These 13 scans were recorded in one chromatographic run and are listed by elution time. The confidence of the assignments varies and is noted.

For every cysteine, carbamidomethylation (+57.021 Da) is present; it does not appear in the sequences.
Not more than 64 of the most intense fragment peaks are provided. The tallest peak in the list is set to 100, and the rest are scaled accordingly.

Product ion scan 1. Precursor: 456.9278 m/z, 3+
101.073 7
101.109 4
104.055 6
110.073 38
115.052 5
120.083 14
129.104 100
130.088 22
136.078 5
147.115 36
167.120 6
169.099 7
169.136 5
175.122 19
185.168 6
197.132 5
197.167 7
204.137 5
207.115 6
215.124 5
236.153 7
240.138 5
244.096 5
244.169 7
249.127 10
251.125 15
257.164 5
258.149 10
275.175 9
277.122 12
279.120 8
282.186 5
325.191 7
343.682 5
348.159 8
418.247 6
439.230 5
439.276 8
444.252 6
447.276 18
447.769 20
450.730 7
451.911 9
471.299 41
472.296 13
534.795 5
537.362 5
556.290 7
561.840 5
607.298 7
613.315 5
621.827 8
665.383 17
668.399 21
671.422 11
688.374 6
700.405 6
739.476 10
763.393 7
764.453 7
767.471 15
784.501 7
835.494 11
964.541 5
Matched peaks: 147.115 y1 | 444.252 y4 | 700.405 y6 | 115.052 b2 | 130.088 y1-NH3 | 447.769 y8-H2O^2+ | 561.840 y10-NH3^2+
Interpretation: GGDQVVIKQPEAK
Reliability: probable, 90%
Elemental formula: C59H101N17O20 | Monoisotopic mass: 1367.7409 Da | Mass error: +15.1 ppm | Explained intensity: 14%

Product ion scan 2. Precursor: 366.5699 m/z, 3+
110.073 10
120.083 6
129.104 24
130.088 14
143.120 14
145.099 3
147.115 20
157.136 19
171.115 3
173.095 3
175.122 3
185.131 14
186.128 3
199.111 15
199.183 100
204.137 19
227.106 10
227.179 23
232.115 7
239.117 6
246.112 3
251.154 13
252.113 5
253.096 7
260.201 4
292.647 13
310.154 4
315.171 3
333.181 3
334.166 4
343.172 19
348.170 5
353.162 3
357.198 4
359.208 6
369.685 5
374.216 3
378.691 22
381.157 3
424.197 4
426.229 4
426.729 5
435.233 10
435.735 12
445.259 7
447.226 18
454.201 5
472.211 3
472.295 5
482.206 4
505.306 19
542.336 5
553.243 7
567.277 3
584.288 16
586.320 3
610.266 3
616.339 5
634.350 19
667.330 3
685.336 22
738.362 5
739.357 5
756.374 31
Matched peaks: no ion series assigned
Interpretation: no confident match

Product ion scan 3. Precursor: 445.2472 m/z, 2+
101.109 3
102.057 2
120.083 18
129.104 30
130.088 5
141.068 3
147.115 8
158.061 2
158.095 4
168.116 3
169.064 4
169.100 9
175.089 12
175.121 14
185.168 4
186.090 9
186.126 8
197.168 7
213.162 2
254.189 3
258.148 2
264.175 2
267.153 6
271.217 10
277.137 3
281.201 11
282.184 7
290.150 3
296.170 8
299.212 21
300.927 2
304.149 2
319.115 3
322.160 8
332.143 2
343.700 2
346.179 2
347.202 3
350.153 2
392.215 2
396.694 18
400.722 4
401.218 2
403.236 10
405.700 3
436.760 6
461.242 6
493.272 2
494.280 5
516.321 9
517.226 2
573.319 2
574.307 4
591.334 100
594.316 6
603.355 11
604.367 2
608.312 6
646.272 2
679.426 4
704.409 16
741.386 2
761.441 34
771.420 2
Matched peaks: 175.121 y1 | 290.150 y2 | 403.236 y3 | 516.321 y4 | 603.355 y5 | 704.409 y6 | 186.090 b2 | 343.700 y6-H2O^2+ | 400.722 y7-H2O^2+ | 401.218 y7-NH3^2+ | 169.064 b2-NH3 | 158.095 a2
Interpretation: ANTSILDR
Reliability: probable, 90%
Elemental formula: C36H64N12O14 | Monoisotopic mass: 888.4665 Da | Mass error: +15.0 ppm | Explained intensity: 17%

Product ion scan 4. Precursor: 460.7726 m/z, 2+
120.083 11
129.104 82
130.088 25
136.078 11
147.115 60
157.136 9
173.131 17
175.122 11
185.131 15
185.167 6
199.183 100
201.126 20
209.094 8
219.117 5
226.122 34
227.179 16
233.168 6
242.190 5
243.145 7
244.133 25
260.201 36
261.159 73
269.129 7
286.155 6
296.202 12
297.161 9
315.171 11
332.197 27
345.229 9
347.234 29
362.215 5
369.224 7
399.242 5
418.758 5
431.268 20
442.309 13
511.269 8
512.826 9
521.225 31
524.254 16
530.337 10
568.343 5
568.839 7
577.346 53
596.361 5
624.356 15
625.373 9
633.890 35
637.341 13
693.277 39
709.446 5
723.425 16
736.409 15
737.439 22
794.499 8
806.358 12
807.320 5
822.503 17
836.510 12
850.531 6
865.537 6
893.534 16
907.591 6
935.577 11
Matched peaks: 175.122 y1 | 524.254 y4 | 637.341 y5 | 736.409 y6 | 185.131 b2 | 157.136 a2 | 136.078 imm. Y
Interpretation: IAVIYEGR
Reliability: probable, 90%
Elemental formula: C42H69N11O12 | Monoisotopic mass: 919.5127 Da | Mass error: +19.5 ppm | Explained intensity: 8%

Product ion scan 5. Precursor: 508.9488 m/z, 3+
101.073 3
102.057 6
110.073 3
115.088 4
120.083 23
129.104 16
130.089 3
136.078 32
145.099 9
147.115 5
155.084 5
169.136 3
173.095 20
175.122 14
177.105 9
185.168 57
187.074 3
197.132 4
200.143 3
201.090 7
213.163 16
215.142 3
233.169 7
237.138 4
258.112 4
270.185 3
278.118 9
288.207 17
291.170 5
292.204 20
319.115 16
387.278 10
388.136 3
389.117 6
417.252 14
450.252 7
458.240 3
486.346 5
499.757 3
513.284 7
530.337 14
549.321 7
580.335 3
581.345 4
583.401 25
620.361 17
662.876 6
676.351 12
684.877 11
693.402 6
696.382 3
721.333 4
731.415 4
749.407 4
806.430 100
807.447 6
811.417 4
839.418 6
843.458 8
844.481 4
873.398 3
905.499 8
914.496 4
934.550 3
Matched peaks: 147.115 y1 | 291.170 y3 | 934.550 y9 | 581.345 y11^2+ | 662.876 y12^2+ | 201.090 b2 | 129.104 y1-H2O | 130.089 y1-NH3 | 173.095 a2 | 102.057 imm. E | 120.083 imm. F | 136.078 imm. Y
Interpretation: AEYNIKPTGFISGK
Reliability: probable, 90%
Elemental formula: C70H109N17O21 | Monoisotopic mass: 1523.7984 Da | Mass error: +17.1 ppm | Explained intensity: 20%
Probable second peptide in the scan: LVGEAVFQR (2+), giving 175.122 y1 | 213.163 b2 | 270.185 b3 | 450.252 y3 | 549.321 y4 | 620.361 y5 | 749.407 y6 | 806.430 y7 | 905.499 y8

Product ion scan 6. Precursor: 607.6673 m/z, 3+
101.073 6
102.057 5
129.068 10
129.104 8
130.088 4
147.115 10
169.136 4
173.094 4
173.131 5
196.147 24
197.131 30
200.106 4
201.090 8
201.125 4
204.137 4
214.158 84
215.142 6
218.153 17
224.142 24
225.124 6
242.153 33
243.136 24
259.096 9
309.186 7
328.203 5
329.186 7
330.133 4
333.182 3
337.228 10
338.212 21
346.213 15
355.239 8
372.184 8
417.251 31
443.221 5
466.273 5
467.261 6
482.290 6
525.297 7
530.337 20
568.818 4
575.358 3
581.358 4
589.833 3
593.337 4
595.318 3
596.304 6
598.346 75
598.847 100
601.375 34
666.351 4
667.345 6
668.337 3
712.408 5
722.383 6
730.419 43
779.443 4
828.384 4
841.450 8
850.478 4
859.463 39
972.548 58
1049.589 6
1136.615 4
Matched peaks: 482.290 y4 | 581.358 y5 | 1049.589 y9 | 525.297 y9^2+ | 1136.615 y10 | 568.818 y10^2+ | 201.090 b2 | 667.345 b7-H2O | 668.337 b7-NH3 | 102.057 a1 | 173.094 a2 | 101.073 imm. Q
Interpretation: EAISQGVSPEEIVGIHR
Reliability: probable, 90%
Elemental formula: C78H129N23O27 | Monoisotopic mass: 1819.9428 Da | Mass error: +20.4 ppm | Explained intensity: 7%
Probable second peptide in the scan: QILEEALAQAK (2+), giving 147.115 y1 | 218.153 y2 | 242.153 b2 | 346.213 y3 | 355.239 b3 | 417.251 y4 | 530.337 y5 | 601.375 y6 | 730.419 y7 | 859.463 y8 | 972.548 y9

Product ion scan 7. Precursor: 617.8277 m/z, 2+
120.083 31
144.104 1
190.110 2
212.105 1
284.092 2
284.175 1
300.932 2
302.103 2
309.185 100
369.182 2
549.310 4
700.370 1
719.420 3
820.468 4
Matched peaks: 549.310 y5 | 719.420 y7 | 820.468 y8 | 302.103 b3 | 284.092 b3-H2O | 120.083 imm. F
Interpretation: EGDITGLPTGFK
Reliability: probable, 90%
Elemental formula: C55H87N13O19 | Monoisotopic mass: 1233.6241 Da | Mass error: +13.5 ppm | Explained intensity: 30%

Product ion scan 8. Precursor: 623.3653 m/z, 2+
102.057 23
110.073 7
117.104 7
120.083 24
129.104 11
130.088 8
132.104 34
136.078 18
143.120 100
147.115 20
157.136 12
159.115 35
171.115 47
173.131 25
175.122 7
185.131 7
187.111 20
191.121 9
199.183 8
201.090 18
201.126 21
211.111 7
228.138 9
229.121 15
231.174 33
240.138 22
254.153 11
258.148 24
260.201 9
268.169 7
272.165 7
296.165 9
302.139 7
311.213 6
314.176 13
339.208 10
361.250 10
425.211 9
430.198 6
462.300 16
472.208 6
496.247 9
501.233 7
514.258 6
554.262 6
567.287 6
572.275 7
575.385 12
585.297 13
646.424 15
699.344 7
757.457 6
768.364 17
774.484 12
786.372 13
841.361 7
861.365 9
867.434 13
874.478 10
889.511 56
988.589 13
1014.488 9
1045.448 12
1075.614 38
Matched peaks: 147.115 y1 | 260.201 y2 | 361.250 y3 | 462.300 y4 | 575.385 y5 | 646.424 y6 | 774.484 y7 | 889.511 y8 | 988.589 y9 | 1075.614 y10 | 171.115 b2 | 258.148 b3 | 129.104 y1-H2O | 130.088 y1-NH3 | 757.457 y7-NH3 | 240.138 b3-H2O | 339.208 b4-H2O | 143.120 a2 | 157.136 int AL-CO | 159.115 int SV-CO | 173.131 int IS-CO | 185.131 int AL | 187.111 int SV | 201.126 int IS | 302.139 int SVD | 430.198 int SVDQ
Interpretation: GISVDQALTTLK
Reliability: secure, 99%
Elemental formula: C54H96N14O19 | Monoisotopic mass: 1244.6976 Da | Mass error: +14.8 ppm | Explained intensity: 56%

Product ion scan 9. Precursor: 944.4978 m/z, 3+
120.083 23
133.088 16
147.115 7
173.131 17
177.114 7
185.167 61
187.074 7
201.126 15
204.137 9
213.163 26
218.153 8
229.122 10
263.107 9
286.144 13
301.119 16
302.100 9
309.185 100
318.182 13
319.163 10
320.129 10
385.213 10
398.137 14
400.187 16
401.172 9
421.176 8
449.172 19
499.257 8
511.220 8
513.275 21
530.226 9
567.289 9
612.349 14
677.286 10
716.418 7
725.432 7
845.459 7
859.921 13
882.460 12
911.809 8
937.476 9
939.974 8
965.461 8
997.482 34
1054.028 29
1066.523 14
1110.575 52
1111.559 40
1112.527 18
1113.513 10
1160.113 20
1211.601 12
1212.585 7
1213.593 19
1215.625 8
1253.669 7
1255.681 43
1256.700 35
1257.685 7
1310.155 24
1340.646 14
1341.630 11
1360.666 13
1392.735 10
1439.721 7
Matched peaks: 716.418 y7 | 845.459 y8 | 1255.681 y12 | 1392.735 y13 | 882.460 y16^2+ | 939.974 y17^2+ | 997.482 y18^2+ | 1054.028 y19^2+ | 1110.575 y20^2+ | 1160.113 y21^2+ | 1310.155 y24^2+ | 213.163 b2 | 385.213 b4 | 513.275 b5 | 612.349 b6 | 725.432 b7 | 1439.721 b13 | 937.476 b17^2+ | 1215.625 y22-NH3^2+ | 185.167 a2 | 286.144 int IGD | 301.119 int GDQ | 400.187 int GDQV
Interpretation: VIGDQVLIDDYAHHPAEIEATINAAR
Reliability: secure, 99%
Elemental formula: C124H195N35O41 | Monoisotopic mass: 2830.4250 Da | Mass error: +16.4 ppm | Explained intensity: 43%
Probable second peptide in the scan: FDGEVEVNDGFFNVNGK (2+), giving 147.115 y1 | 204.137 y2 | 263.107 b2 | 318.182 y3 | 320.129 b3 | 449.172 b4 | 677.286 b6

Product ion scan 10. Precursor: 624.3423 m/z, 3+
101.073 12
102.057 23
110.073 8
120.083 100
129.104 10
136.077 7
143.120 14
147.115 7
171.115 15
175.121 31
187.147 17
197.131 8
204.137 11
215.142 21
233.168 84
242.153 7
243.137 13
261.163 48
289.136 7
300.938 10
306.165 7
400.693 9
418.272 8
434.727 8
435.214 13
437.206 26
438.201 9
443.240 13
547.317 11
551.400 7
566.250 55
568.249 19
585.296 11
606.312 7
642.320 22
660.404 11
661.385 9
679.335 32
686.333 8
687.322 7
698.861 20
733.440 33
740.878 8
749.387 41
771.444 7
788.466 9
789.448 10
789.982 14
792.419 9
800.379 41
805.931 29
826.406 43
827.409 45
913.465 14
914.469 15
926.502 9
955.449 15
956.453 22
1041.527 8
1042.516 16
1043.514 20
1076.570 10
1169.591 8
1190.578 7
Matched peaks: 175.121 y1 | 661.385 y5 | 926.502 y7 | 1041.527 y8 | 1169.591 y10 | 585.296 y10^2+ | 642.320 y11^2+ | 698.861 y12^2+ | 749.387 y13^2+ | 805.931 y14^2+ | 261.163 b2 | 740.878 y13-NH3^2+ | 233.168 a2 | 101.073 imm. Q | 102.057 imm. E | 110.073 imm. H | 120.083 imm. F
Interpretation: LFITLNGADHQLIMER
Reliability: secure, 98%
Elemental formula: C83H135N23O24S | Monoisotopic mass: 1869.9771 Da | Mass error: +14.9 ppm | Explained intensity: 39%
Probable second peptide in the scan: LTNHGYNIEFIEMMR (3+), giving 215.142 b2 | 306.165 y2 | 437.206 y3 | 566.250 y4 | 679.335 y5 | 686.333 b6 | 800.379 b7 | 826.406 y6 | 913.465 b8 | 955.449 y7 | 1042.516 b9

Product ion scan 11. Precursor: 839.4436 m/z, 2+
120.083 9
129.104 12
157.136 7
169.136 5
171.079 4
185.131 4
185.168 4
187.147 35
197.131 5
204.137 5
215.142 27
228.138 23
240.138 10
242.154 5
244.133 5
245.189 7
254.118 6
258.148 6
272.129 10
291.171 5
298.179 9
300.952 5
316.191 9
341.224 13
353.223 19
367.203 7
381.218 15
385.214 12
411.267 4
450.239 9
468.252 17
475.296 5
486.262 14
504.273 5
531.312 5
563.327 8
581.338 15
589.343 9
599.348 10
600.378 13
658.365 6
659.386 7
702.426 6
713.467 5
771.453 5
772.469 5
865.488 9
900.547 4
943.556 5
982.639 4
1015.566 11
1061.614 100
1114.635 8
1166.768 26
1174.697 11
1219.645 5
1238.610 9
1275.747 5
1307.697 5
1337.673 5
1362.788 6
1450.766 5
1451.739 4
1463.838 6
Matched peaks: 659.386 y6 | 772.469 y7 | 1015.566 y9 | 1114.635 y10 | 120.083 imm. F
Interpretation: (+42.01)-MFDKVDQLAVNSIR
Reliability: favoured, 70%
Alternative assignments: VQLVGDDLFVTNTEK (outside chance, 5%)
More than one peptide fits the precursor and some of the fragments.

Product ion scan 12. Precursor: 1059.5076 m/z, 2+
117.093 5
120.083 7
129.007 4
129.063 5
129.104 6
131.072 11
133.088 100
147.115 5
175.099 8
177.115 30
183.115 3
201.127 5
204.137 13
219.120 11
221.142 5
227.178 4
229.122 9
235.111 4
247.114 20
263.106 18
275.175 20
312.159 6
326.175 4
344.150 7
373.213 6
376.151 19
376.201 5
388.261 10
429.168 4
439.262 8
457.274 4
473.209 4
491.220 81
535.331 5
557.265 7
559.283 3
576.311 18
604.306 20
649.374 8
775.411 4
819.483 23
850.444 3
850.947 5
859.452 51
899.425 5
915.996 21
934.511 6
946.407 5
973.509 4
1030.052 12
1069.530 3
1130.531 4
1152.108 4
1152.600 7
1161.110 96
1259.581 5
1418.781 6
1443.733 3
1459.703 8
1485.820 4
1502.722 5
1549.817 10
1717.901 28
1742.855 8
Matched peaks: 147.115 y1 | 946.407 y7 | 1130.531 y9 | 1259.581 y10 | 1459.703 y12 | 1742.855 y15 | 247.114 b2 | 473.209 b4 | 129.104 y1-H2O | 557.265 y9-NH3^2+ | 183.115 b2-CH4SO | 312.159 b3-CH4SO | 219.120 a2 | 120.083 imm. F
Interpretation: M(+15.99)VEPSVTVEALYENMDFK
Reliability: probable, 90%
Elemental formula: C93H144N20O32S2 | Monoisotopic mass: 2116.9697 Da | Mass error: +14.6 ppm | Explained intensity: 12%

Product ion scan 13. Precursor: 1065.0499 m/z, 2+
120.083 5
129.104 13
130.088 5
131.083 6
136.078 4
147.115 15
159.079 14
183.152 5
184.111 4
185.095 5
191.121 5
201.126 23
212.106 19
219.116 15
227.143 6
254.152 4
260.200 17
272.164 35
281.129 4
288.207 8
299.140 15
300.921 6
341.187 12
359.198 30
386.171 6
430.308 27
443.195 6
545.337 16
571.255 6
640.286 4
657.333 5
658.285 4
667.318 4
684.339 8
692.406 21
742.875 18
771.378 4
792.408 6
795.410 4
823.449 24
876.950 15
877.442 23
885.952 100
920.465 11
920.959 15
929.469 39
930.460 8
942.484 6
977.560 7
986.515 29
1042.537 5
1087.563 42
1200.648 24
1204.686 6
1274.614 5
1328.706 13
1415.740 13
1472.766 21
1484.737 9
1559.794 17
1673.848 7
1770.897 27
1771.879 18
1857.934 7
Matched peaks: 147.115 y1 | 260.200 y2 | 430.308 y4 | 545.337 y5 | 692.406 y6 | 823.449 y7 | 986.515 y8 | 1087.563 y9 | 1200.648 y10 | 1328.706 y11 | 1415.740 y12 | 1472.766 y13 | 1559.794 y14 | 1673.848 y15 | 1770.897 y16 | 885.952 y16^2+ | 1857.934 y17 | 929.469 y17^2+ | 159.079 b2 | 272.164 b3 | 359.198 b4 | 657.333 b7 | 1042.537 b11 | 129.104 y1-H2O | 130.088 y1-NH3 | 876.950 y16-H2O^2+ | 877.442 y16-NH3^2+ | 920.465 y17-H2O^2+ | 920.959 y17-NH3^2+ | 254.152 b3-H2O | 341.187 b4-H2O | 131.083 a2 | 184.111 int PN-CO | 185.095 int SP | 201.126 int IS | 212.106 int PN | 281.129 int SPN-H2O | 299.140 int SPN | 386.171 int SPNS | 443.195 int PNSGS | 571.255 int PNSGSQ | 120.083 imm. F | 136.078 imm. Y
Interpretation: SAISPNSGSQLTYMFDGLLK
Reliability: secure, 99%
Elemental formula: C94H149N23O31S | Monoisotopic mass: 2128.0511 Da | Mass error: +16.1 ppm | Explained intensity: 83%

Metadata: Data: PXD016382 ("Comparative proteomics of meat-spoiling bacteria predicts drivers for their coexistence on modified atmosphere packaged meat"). The sample: material: bacterial cells; medium: meat simulation medium; time: exponential growth phase. The peptides come from proteins digested with trypsin. Fragmentation by HCD; spectra measured on Q Exactive HF-X.